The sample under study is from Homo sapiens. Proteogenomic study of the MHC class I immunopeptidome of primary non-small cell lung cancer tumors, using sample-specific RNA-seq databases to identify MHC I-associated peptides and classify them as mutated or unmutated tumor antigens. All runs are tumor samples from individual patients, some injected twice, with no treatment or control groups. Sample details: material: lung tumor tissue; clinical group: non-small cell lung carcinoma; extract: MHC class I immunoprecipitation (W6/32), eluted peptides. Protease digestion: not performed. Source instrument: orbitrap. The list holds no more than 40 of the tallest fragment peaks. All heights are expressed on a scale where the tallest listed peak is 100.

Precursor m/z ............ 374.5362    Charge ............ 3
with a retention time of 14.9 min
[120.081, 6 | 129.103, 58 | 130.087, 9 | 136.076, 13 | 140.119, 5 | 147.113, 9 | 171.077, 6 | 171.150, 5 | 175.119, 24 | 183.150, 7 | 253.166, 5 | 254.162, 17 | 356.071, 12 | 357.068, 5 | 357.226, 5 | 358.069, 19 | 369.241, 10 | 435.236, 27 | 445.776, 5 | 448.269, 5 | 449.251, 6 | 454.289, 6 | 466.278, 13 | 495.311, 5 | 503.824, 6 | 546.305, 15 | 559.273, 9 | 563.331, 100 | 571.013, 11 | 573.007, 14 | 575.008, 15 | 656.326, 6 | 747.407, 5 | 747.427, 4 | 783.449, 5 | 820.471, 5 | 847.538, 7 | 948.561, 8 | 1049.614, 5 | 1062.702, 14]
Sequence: KVESDPRYK
How sure: high
Molecular formula: C49H80N14O16
Error: -0.8 ppm
Matched intensity: 47%
Bond coverage: 3 of 8
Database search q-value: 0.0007
Fragment matches:
  129.10 y1-18
  130.09 y1-17
  136.08 Imm-Y
  147.11 y1
  448.27 y3-18
  449.25 y3-17
  466.28 y3
  546.31 y4-17
  559.27 b5
  563.33 y4
  656.33 b6